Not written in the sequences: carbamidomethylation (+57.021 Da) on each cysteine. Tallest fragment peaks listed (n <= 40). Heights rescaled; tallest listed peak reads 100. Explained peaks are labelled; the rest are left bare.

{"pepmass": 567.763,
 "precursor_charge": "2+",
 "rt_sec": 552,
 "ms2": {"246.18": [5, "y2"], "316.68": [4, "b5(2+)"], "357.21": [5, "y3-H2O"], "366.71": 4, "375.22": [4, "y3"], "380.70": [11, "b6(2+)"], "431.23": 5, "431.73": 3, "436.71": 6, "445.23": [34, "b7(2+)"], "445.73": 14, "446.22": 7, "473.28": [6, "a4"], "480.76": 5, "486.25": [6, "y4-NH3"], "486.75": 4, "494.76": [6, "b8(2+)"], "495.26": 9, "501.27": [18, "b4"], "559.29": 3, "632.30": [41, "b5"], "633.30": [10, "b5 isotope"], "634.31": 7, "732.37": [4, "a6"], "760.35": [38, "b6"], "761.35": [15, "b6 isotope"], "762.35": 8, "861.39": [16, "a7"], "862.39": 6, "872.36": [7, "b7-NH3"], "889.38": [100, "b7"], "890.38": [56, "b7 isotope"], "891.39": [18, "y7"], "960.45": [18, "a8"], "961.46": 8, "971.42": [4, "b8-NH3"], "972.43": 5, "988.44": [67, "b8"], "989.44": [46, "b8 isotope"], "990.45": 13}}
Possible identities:
  SRQEMQEVQ (confidence 99%)
Monoisotopic mass: 1133.5135 Da | Intensity explained: 83% | Bond coverage: 6 of 8 | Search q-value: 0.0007 | Protein: Heterogeneous nuclear ribonucleoproteins A2/B1 (HNRNPA2B1, P22626) | Position in protein: 189-197 | Protein's organism: Homo sapiens | Measured neutral mass: 1133.511 Da

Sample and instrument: Sample from Homo sapiens. Sample conditions: material: neural retina; clinical group: healthy (no visual impairment). enzyme=chymotrypsin. Run on timsTOF Pro 2. Fragment m/z values are accurate only to about 0.5.